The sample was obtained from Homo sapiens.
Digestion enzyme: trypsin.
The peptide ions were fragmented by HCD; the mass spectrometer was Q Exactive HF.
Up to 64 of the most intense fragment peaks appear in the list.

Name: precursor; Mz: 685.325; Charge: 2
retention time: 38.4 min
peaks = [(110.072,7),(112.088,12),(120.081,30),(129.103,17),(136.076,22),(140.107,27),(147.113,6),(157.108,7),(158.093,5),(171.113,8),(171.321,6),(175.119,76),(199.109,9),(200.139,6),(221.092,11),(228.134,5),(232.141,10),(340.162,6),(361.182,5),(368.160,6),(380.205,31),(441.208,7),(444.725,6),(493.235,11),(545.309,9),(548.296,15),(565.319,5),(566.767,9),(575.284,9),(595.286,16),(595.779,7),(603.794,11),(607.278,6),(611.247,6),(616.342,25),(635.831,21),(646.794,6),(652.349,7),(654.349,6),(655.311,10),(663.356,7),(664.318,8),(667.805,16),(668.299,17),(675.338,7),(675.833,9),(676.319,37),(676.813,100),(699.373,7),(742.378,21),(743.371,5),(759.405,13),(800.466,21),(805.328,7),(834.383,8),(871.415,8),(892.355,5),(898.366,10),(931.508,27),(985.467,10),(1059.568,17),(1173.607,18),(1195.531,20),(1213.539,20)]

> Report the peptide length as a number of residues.
Residue count: 11.

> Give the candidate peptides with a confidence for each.
YGFNEGHSFRR, 99%

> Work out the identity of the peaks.
175.119 (y1) | 565.319 (y4) | 759.405 (y6) | 380.205 (y6^2+) | 444.725 (y7^2+) | 575.284 (y9^2+) | 603.794 (y10^2+) | 221.092 (b2) | 368.160 (b3) | 611.247 (b5) | 805.328 (b7) | 892.355 (b8) | 1195.531 (b10) | 157.108 (y1-H2O) | 158.093 (y1-NH3) | 548.296 (y4-NH3) | 742.378 (y6-NH3) | 871.415 (y7-NH3) | 985.467 (y8-NH3) | 493.235 (y8-NH3^2+) | 566.767 (y9-NH3^2+) | 595.286 (y10-NH3^2+) | 340.162 (a3) | 676.319 (prec-H2O^2+) | 676.813 (prec-NH3^2+) | 110.072 (immonium H) | 112.088 (immonium R-NH3) | 120.081 (immonium F) | 136.076 (immonium Y)